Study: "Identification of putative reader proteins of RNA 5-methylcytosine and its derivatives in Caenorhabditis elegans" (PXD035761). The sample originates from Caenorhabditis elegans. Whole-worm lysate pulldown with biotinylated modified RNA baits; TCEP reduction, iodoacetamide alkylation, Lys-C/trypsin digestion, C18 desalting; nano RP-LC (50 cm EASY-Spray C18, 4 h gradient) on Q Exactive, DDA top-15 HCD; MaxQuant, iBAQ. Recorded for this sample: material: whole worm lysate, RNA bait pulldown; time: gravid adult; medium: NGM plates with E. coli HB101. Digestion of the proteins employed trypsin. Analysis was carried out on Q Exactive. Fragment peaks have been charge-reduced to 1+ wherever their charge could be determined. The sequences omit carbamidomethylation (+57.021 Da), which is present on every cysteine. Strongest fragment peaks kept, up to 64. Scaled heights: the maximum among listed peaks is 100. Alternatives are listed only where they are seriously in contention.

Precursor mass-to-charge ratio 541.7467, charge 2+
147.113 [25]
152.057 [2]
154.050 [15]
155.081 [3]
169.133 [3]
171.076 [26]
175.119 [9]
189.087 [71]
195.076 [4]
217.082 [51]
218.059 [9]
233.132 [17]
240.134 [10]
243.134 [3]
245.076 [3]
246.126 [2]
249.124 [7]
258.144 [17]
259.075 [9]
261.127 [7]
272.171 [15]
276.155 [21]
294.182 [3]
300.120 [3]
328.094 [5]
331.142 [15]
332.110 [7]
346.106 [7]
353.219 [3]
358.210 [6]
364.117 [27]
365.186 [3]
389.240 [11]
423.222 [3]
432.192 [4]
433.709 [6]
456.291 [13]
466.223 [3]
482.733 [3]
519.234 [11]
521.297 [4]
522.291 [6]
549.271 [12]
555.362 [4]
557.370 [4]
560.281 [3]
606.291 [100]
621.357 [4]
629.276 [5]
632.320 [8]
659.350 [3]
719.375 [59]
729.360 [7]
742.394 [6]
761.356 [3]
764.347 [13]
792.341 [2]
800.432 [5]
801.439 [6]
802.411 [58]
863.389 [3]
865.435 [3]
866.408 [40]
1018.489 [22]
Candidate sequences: {"SEM[Oxidation]IGCIEK": 0.99}
Molecular formula: C43H75N11O17S2
Matched intensity: 66%
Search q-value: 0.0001
Protein's organism: Caenorhabditis elegans
Measured neutral mass: 1081.479 Da
Residues the ladder does not order: S1-E2
Matched peaks:
147.113 [25] [y1+]
152.057 [2] [?]
154.050 [15] [?]
155.081 [3] [?]
169.133 [3] [?]
171.076 [26] [?]
175.119 [9] [?]
189.087 [71] [a2+]
195.076 [4] [?]
217.082 [51] [b2+]
218.059 [9] [int. GC]
233.132 [17] [int. M[Oxidation]I-CO]
240.134 [10] [?]
243.134 [3] [int. IE]
245.076 [3] [?]
246.126 [2] [?]
249.124 [7] [?]
258.144 [17] [y2-H2O+]
259.075 [9] [?]
261.127 [7] [int. M[Oxidation]I]
272.171 [15] [?]
276.155 [21] [y2+]
294.182 [3] [?]
300.120 [3] [b3-CH4SO+]
328.094 [5] [?]
331.142 [15] [int. IGC]
332.110 [7] [?]
346.106 [7] [b3-H2O+]
353.219 [3] [?]
358.210 [6] [?]
364.117 [27] [b3+]
365.186 [3] [?]
389.240 [11] [y3+]
423.222 [3] [?]
432.192 [4] [?]
433.709 [6] [y7++]
456.291 [13] [?]
466.223 [3] [?]
482.733 [3] [?]
519.234 [11] [?]
521.297 [4] [?]
522.291 [6] [?]
549.271 [12] [y4+]
555.362 [4] [?]
557.370 [4] [?]
560.281 [3] [?]
606.291 [100] [y5+]
621.357 [4] [?]
629.276 [5] [?]
632.320 [8] [?]
659.350 [3] [?]
719.375 [59] [y6+]
729.360 [7] [?]
742.394 [6] [?]
761.356 [3] [?]
764.347 [13] [?]
792.341 [2] [?]
800.432 [5] [?]
801.439 [6] [?]
802.411 [58] [y7-CH4SO+]
863.389 [3] [?]
865.435 [3] [?]
866.408 [40] [y7+]
1018.489 [22] [?]